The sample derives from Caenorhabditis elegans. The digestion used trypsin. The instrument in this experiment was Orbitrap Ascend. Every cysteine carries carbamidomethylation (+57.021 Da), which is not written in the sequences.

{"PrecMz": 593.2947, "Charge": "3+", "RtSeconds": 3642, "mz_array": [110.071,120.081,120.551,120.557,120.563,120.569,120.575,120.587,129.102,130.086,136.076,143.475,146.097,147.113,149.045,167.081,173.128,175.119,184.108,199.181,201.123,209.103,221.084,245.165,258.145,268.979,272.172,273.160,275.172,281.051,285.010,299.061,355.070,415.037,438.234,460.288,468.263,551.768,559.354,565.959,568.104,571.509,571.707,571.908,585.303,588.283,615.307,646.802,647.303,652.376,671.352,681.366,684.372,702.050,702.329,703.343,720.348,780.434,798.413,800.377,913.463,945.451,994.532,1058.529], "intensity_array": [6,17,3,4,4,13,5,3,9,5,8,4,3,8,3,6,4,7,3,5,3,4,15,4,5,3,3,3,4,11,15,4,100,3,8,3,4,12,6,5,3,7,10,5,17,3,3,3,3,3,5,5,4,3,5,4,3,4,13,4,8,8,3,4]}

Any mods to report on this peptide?
Yes, the peptide has oxidation on M6 and oxidation on M8.

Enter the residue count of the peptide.
Peptide length = 14 residues.

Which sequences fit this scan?
QMLISM[Oxidation]LM[Oxidation]NVFYQK, 98%

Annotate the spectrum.
147.113: y1
275.172: y2
438.234: y3
585.303: y4
684.372: y5
798.413: y6
945.451: y7
1058.529: y8
646.802: y10²⁺
703.343: y11²⁺
720.348: b6
129.102: y1-H2O
130.086: y1-NH3
258.145: y2-NH3
994.532: y8-CH4SO
468.263: b4-H2O
702.329: b6-H2O
120.081: Imm-F
136.076: Imm-Y
647.303: y10²⁺ iso1

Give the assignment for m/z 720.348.
Ion: b6. m/z: 720.348. Corresponds to the first 6 residues (QMLISM), charge 1+.

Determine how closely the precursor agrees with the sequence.
Calculated m/z 593.2944 implies an error of +0.6 ppm.

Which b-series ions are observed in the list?
b6.

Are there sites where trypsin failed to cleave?
No missed cleavages.